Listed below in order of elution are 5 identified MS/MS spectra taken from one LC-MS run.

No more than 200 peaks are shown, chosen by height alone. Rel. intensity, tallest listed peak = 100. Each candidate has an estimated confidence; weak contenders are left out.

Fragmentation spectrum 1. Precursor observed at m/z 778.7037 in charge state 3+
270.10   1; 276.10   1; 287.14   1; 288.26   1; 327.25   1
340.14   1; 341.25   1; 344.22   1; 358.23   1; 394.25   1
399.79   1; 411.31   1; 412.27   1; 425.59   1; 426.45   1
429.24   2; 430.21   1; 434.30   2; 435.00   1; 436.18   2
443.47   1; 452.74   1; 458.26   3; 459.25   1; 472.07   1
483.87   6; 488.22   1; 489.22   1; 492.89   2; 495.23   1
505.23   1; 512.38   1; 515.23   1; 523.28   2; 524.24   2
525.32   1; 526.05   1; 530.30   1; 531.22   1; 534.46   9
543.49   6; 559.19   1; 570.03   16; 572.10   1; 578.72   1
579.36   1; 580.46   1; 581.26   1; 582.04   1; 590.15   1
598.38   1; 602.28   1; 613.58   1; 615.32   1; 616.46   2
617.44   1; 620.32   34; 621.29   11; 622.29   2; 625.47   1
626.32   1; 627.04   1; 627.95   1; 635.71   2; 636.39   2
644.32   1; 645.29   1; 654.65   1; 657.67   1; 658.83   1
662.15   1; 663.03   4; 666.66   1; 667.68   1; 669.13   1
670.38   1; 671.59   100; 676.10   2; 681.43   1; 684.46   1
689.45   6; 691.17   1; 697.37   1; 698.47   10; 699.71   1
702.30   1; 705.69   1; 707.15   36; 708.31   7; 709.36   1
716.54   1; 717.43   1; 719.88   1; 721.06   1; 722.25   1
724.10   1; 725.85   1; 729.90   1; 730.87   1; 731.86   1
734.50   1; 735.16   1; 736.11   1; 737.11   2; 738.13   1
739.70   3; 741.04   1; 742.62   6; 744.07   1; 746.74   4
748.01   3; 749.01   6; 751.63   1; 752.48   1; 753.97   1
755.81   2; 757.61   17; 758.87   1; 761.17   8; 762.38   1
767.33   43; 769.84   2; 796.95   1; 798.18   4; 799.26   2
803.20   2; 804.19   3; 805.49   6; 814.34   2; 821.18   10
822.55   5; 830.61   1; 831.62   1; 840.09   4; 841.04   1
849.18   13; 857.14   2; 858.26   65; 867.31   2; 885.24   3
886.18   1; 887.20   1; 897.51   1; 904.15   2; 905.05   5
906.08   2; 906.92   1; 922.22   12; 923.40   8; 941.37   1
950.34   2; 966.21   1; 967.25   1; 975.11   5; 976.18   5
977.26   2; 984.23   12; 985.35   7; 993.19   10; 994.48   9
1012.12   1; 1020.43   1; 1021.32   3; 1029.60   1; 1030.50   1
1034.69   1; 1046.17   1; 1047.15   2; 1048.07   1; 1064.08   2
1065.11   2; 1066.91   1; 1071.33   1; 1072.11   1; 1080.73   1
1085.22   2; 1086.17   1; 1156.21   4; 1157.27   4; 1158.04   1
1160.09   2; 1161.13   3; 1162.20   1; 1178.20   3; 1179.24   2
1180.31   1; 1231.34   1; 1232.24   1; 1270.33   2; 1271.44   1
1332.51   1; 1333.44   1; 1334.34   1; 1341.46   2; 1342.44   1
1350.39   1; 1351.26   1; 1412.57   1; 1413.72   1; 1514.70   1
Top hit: (+229.16)-NNPNESVTANAATNSPSC(+57.02)TR (very high)
Identified fragments: {"620.32": "y5+", "707.15": "y6+", "821.18": "y7+", "922.22": "y8+", "993.19": "y9+", "1178.20": "y11+", "458.26": "b2+", "798.18": "b5+", "885.24": "b6+", "984.23": "b7+", "1085.22": "b8+", "635.71": "b10++", "671.59": "b11++", "757.61": "b13++", "814.34": "b14++", "858.26": "b15++", "803.20": "y7-H2O+", "804.19": "y7-NH3+", "976.18": "y9-NH3+", "849.18": "b15-H2O++ or b15-NH3++", "459.25": "b2+ iso1", "621.29": "y5+ iso1", "708.31": "y6+ iso1", "799.26": "b5+ iso1", "886.18": "b6+ iso1", "923.40": "y8+ iso1", "977.26": "y9-NH3+ iso1", "985.35": "b7+ iso1", "1086.17": "b8+ iso1", "1179.24": "y11+ iso1"}

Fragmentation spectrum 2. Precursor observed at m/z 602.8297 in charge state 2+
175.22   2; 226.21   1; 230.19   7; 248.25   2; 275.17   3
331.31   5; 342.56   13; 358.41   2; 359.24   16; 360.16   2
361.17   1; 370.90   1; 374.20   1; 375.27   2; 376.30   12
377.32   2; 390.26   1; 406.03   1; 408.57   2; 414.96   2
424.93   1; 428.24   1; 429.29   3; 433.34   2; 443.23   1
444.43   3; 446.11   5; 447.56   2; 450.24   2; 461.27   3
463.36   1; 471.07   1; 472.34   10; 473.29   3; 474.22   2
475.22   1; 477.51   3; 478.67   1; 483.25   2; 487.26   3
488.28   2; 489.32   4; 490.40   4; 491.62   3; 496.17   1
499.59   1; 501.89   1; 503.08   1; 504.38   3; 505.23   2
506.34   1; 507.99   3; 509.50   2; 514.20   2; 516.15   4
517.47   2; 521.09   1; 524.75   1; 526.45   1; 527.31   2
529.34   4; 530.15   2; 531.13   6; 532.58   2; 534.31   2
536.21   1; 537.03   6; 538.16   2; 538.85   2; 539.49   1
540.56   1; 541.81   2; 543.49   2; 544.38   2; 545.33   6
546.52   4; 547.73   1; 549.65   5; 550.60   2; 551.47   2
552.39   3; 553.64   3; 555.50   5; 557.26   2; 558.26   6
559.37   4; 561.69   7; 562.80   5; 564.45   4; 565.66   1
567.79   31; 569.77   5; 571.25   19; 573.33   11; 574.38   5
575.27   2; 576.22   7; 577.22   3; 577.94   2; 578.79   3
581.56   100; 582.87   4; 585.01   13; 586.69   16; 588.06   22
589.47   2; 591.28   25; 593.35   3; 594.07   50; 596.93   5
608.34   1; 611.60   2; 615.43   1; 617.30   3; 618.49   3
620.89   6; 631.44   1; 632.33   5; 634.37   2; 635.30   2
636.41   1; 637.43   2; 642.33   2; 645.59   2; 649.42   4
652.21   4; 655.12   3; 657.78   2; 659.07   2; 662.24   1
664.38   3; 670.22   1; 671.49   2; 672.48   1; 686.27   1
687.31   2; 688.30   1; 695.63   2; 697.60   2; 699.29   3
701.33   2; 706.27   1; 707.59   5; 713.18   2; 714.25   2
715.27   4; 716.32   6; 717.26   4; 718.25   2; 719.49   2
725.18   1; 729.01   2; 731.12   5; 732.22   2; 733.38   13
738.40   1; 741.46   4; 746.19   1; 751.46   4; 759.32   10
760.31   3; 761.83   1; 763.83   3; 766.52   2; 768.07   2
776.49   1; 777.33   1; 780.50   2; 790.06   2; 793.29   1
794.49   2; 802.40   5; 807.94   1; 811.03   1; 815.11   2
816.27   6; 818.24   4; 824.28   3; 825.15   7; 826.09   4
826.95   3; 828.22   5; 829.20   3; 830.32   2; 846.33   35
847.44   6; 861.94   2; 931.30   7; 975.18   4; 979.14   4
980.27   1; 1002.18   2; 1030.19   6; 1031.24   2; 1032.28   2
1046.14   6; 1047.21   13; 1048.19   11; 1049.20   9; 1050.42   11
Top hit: (+229.16)-EITWSPSR (very high)
Identified fragments: {"632.33": "y5+", "733.38": "y6+", "846.33": "y7+", "472.34": "b2+", "573.33": "b3+", "759.32": "b4+", "716.32": "y6-NH3+", "741.46": "b4-H2O+", "331.31": "a1+", "545.33": "a3+", "359.24": "y3+ or b1+", "594.07": "p-H2O++", "473.29": "b2+ iso1", "574.38": "b3+ iso1", "717.26": "y6-NH3+ iso1", "760.31": "b4+ iso1", "847.44": "y7+ iso1"}

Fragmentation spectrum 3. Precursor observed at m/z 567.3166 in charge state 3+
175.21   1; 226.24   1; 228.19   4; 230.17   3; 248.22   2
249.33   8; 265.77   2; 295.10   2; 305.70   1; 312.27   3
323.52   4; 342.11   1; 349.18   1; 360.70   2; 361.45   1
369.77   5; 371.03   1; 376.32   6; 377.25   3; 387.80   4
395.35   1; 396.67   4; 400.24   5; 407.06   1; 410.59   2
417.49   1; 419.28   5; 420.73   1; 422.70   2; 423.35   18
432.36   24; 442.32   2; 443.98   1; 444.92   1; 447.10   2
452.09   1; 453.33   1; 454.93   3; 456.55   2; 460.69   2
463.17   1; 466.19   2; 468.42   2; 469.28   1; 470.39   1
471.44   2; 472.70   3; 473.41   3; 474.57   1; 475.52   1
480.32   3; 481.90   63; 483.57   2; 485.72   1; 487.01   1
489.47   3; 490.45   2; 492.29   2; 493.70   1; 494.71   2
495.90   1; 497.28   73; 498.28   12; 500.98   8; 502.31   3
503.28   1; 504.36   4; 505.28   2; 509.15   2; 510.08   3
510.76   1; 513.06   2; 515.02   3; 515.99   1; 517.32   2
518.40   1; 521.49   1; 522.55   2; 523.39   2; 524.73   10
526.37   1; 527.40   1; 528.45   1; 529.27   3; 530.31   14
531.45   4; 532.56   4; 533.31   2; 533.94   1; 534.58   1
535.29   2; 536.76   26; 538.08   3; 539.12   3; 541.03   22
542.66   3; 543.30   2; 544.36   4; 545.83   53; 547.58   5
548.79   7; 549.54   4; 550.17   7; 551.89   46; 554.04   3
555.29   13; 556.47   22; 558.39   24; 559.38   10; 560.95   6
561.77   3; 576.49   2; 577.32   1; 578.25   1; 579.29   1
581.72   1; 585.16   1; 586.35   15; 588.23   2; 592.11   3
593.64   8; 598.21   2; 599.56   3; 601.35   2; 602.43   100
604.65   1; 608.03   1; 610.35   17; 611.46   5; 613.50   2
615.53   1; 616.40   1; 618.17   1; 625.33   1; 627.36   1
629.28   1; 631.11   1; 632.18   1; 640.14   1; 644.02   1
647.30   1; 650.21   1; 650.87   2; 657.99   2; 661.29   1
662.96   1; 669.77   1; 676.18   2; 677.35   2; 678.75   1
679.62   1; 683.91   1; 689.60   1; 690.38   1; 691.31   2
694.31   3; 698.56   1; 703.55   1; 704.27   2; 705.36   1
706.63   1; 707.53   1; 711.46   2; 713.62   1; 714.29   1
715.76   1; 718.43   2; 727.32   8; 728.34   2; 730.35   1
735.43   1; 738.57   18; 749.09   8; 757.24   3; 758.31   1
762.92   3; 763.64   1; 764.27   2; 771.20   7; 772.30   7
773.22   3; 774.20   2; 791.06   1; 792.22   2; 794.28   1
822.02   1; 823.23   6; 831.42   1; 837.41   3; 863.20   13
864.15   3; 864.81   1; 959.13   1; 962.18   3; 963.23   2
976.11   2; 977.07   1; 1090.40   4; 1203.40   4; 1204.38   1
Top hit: (+229.16)-FADQTAVQLPPQR (very high)
Identified fragments: {"400.24": "y3+", "497.28": "y4+", "249.33": "y4++", "610.35": "y5+", "738.57": "y6+", "369.77": "y6++", "837.41": "y7+", "419.28": "y7++", "454.93": "y8++", "863.20": "b6+", "432.36": "b6++", "481.90": "b7++", "545.83": "b8++", "602.43": "b9++", "423.35": "b6-H2O++", "536.76": "b8-H2O++", "498.28": "y4+ iso1", "611.46": "y5+ iso1", "864.15": "b6+ iso1"}

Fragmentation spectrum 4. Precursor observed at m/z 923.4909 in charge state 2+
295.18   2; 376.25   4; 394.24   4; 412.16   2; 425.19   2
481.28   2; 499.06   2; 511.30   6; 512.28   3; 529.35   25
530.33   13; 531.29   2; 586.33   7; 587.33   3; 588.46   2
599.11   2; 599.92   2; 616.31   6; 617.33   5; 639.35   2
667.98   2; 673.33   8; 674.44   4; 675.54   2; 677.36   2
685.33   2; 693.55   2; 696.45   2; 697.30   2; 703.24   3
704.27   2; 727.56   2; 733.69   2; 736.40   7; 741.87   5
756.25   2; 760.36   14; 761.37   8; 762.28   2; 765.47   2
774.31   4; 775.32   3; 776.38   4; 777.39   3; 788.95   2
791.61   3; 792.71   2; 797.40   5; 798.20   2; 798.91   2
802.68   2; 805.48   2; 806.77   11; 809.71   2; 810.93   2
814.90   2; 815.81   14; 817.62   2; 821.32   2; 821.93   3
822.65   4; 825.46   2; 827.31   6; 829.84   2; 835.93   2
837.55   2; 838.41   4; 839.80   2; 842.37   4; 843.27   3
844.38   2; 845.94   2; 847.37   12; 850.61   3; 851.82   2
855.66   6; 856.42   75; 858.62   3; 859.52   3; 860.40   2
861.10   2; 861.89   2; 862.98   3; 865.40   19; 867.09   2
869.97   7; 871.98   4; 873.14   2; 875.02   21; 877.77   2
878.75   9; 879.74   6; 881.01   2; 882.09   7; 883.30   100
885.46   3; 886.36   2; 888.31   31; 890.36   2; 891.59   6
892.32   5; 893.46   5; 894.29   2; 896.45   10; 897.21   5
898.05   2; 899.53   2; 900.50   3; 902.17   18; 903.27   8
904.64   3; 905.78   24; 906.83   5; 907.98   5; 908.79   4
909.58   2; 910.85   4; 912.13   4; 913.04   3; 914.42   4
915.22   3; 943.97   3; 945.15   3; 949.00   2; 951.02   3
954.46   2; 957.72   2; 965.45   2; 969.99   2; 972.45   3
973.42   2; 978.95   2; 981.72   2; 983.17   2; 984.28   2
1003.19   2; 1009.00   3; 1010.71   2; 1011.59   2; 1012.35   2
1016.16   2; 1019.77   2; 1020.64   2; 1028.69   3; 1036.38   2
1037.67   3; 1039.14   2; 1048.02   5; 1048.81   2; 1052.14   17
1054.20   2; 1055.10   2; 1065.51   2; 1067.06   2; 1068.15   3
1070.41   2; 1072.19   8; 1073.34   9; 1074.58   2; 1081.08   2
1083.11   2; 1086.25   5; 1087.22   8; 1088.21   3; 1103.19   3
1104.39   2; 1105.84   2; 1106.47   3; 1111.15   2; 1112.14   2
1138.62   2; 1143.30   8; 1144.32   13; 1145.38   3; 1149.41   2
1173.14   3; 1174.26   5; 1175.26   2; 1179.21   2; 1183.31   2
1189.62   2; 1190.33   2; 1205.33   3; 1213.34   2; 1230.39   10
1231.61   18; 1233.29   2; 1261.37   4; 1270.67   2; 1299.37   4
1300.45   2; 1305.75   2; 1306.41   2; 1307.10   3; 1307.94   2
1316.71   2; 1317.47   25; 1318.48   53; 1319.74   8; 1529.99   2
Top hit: (+229.16)-VGSLSSPSQASSPGGTVV (high)
Identified fragments: {"529.35": "y6+", "703.24": "y8+", "902.17": "y10+", "1086.25": "y12+", "673.33": "b5+", "760.36": "b6+", "1143.30": "b10+", "1230.39": "b11+", "1317.47": "b12+", "674.44": "b5+ iso1", "761.37": "b6+ iso1", "903.27": "y10+ iso1"}

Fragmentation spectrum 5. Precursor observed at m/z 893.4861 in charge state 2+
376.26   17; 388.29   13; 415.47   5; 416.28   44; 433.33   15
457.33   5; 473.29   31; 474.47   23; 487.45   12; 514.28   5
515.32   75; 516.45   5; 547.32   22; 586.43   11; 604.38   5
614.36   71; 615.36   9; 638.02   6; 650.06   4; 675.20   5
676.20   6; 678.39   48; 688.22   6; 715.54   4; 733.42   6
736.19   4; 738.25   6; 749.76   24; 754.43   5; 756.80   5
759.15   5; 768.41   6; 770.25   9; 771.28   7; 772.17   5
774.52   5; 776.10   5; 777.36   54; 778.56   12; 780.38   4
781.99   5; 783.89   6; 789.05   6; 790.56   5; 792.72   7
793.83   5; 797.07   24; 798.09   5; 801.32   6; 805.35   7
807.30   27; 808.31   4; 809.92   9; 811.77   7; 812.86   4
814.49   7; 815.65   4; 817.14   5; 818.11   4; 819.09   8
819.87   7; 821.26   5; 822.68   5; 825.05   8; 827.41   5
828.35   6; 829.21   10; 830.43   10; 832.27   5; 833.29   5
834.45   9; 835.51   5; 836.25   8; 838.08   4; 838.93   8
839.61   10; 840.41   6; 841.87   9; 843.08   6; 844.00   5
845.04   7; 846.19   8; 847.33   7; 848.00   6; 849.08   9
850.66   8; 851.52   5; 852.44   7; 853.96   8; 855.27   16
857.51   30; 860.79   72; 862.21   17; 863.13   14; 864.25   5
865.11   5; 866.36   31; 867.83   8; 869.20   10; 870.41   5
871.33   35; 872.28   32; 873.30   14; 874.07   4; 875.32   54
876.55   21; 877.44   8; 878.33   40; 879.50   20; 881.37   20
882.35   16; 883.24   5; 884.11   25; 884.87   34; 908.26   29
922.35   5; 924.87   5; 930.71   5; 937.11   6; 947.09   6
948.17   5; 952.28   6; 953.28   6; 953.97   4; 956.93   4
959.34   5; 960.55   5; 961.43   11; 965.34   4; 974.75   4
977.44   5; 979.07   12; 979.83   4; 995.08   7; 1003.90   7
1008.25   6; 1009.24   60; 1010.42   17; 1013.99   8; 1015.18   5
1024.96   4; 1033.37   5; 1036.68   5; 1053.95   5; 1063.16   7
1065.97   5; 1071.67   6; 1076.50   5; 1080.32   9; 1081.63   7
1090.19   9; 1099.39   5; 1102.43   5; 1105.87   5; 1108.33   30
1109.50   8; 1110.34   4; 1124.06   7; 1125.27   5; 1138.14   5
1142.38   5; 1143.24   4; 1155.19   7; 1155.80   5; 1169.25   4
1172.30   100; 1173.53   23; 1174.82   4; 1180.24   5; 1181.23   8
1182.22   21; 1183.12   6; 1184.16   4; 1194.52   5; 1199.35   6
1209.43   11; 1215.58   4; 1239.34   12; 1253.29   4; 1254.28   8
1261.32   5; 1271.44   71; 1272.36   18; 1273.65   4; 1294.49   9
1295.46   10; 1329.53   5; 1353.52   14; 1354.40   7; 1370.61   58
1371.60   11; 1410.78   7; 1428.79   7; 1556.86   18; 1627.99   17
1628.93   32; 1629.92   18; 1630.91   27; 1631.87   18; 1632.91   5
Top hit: (+229.16)-WVVYTTEMNGK(+229.16) (very high)
Identified fragments: {"376.26": "y1+", "433.33": "y2+", "547.32": "y3+", "678.39": "y4+", "807.30": "y5+", "908.26": "y6+", "1009.24": "y7+", "1172.30": "y8+", "1271.44": "y9+", "1370.61": "y10+", "416.28": "b1+", "515.32": "b2+", "614.36": "b3+", "777.36": "b4+", "878.33": "b5+", "1108.33": "b7+", "1239.34": "b8+", "1353.52": "b9+", "961.43": "b6-H2O+", "388.29": "a1+", "586.43": "a3+ or y8++", "516.45": "b2+ iso1", "615.36": "b3+ iso1", "778.56": "b4+ iso1", "808.31": "y5+ iso1", "879.50": "b5+ iso1", "1010.42": "y7+ iso1", "1109.50": "b7+ iso1", "1272.36": "y9+ iso1", "1354.40": "b9+ iso1", "1371.60": "y10+ iso1"}

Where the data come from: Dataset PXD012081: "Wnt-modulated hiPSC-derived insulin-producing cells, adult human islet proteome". Sample organism: Homo sapiens. Sample conditions: run type: fraction series; material: hiPSC-derived pancreatic endocrine cells and adult pancreatic islets (mixed in TMT pool); extract: basic pH reversed-phase peptide fraction. The peptides result from digestion with trypsin. How were the spectra acquired? On Orbitrap Fusion, using CID. Low-resolution MS/MS; allow 0.5 m/z on fragment masses.